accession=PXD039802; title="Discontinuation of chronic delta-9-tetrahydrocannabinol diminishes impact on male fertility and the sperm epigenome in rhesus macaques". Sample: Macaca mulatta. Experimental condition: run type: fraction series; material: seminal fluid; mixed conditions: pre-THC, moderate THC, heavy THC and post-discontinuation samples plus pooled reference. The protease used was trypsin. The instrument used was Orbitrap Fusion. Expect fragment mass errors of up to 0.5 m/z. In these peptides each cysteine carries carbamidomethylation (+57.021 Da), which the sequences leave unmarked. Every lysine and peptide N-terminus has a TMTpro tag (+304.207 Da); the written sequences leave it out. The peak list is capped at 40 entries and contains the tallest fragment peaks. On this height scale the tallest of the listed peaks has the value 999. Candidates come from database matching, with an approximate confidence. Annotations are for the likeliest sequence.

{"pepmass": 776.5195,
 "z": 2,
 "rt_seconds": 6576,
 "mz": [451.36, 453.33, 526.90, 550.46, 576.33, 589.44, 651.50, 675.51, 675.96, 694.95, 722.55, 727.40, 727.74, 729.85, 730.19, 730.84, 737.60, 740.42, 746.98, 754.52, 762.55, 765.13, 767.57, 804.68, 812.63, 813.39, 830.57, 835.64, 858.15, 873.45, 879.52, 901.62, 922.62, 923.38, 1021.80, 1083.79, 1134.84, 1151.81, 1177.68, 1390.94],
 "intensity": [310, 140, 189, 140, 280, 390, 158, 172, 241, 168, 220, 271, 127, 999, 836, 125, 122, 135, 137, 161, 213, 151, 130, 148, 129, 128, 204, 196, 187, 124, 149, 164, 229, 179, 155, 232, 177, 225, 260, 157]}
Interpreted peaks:
- y1, 451.36
- b8-H2O, 1083.79
- y4, 722.55
- b5, 830.57
- y5, 835.64
- y8, 1134.84
- b6, 901.62
- y3, 651.50
- y7, 1021.80
- y2, 550.46
- precursor-H2O^2+, 767.57
- b5-H2O, 812.63
Top hit: LLSVLATVK (very strong, 99%)
PTMs: only the fixed ones | Calculated mass: 1551.0257 Da | Error: -0.8 ppm | Backbone bonds with an ion: 7 of 8 | Source protein: Glycosaminoglycan xylosylkinase (FAM20B, H9G2M7) | Position in protein: 379-387 | Protein's organism: Macaca mulatta